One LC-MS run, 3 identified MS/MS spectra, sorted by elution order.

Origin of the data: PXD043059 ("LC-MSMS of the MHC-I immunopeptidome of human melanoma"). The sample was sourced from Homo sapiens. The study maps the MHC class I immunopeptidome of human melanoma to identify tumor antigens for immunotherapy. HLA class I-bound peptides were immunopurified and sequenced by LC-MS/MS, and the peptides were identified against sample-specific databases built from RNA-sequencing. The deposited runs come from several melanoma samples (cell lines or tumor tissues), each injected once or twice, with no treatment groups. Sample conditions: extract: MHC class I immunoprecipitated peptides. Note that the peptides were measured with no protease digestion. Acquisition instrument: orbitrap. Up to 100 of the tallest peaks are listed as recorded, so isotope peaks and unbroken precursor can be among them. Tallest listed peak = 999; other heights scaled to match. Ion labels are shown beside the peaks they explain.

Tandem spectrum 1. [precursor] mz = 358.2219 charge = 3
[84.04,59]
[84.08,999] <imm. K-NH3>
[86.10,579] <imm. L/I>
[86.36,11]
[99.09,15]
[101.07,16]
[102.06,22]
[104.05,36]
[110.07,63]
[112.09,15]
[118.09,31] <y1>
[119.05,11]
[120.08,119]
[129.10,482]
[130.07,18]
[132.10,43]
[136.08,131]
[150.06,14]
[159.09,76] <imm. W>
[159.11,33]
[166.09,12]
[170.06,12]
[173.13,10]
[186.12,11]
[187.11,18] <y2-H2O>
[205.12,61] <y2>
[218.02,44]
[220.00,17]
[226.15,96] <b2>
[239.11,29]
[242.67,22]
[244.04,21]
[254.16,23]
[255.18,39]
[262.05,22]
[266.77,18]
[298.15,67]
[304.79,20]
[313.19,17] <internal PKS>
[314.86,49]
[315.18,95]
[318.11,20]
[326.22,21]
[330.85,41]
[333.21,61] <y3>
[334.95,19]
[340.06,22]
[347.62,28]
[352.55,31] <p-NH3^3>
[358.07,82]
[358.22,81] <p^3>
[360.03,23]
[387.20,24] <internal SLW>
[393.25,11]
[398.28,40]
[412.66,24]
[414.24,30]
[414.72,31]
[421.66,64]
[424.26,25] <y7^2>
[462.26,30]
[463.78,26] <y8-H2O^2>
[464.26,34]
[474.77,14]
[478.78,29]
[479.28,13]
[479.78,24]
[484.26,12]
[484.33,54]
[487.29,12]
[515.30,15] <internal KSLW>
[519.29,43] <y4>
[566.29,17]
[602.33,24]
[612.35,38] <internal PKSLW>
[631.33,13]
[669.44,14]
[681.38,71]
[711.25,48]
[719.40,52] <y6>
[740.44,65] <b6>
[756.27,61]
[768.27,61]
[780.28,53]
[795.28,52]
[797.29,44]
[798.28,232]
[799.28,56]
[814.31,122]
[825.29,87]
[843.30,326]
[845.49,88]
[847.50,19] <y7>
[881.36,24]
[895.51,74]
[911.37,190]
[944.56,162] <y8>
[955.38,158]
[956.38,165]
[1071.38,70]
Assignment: KPKSLWKSV
Estimated probability: 0.99
Alternative assignments: none
Modifications: none; Calculated monoisotopic mass: 1071.6441 Da; From protein: [F-actin]-monooxygenase MICAL3 (MICAL3, Q7RTP6)

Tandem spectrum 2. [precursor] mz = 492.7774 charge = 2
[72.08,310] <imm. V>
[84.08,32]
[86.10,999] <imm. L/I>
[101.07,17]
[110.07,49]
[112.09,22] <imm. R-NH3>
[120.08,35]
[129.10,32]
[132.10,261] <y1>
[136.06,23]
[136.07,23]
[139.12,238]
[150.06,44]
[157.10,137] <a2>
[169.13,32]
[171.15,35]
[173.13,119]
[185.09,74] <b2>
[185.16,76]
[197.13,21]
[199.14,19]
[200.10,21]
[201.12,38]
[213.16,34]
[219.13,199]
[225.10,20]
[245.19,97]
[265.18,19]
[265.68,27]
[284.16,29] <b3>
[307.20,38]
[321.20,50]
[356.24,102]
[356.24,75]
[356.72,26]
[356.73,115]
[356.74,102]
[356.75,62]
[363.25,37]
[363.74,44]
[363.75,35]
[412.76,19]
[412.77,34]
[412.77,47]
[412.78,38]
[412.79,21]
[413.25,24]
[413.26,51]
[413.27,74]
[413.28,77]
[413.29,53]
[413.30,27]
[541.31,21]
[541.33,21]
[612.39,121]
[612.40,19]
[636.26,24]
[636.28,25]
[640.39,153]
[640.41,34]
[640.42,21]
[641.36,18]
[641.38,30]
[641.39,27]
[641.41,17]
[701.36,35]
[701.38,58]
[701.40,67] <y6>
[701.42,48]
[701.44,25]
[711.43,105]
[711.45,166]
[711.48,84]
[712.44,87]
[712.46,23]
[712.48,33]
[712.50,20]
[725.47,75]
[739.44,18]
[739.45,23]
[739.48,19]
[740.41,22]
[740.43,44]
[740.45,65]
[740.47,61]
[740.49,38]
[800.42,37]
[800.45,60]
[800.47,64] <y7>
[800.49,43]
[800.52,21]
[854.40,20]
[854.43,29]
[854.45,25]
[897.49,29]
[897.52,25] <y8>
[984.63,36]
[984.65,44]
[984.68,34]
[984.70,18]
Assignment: SPVVRAENL
Estimated probability: 0.90
Alternative assignments: none
Modifications: none; Calculated monoisotopic mass: 983.5400 Da; From protein: Isoleucine--tRNA ligase, cytoplasmic (IARS1, P41252)

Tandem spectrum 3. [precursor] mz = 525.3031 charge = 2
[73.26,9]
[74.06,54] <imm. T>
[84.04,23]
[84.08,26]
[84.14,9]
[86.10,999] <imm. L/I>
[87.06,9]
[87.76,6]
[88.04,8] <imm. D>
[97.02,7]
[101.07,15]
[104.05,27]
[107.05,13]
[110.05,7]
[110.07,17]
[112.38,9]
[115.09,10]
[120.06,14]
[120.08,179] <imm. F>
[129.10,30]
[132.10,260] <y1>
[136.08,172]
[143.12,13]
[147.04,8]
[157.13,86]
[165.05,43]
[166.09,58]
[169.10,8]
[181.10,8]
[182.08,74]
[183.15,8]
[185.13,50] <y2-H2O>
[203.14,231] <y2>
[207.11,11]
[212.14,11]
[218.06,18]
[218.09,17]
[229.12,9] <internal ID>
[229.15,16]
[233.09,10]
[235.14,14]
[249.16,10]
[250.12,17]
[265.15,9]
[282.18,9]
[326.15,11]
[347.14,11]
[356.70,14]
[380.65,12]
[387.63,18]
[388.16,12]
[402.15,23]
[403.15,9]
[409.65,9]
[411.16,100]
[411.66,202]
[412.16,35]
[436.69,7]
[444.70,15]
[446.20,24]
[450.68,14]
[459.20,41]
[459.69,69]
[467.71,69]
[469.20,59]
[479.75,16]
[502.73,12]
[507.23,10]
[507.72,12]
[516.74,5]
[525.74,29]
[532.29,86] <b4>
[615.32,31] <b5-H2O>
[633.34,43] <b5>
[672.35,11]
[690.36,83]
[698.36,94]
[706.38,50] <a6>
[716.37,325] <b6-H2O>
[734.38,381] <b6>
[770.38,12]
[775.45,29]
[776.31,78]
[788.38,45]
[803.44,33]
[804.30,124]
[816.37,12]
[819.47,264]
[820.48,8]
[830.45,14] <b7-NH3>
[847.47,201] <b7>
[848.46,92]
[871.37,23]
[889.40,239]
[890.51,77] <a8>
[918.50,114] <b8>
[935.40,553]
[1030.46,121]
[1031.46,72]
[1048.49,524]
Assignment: RFIDTTLAI
Estimated probability: 0.95
Alternative assignments: none
Modifications: none; Calculated monoisotopic mass: 1048.5917 Da; From protein: Mitochondrial import inner membrane translocase subunit Tim8 B (TIMM8B, Q9Y5J9)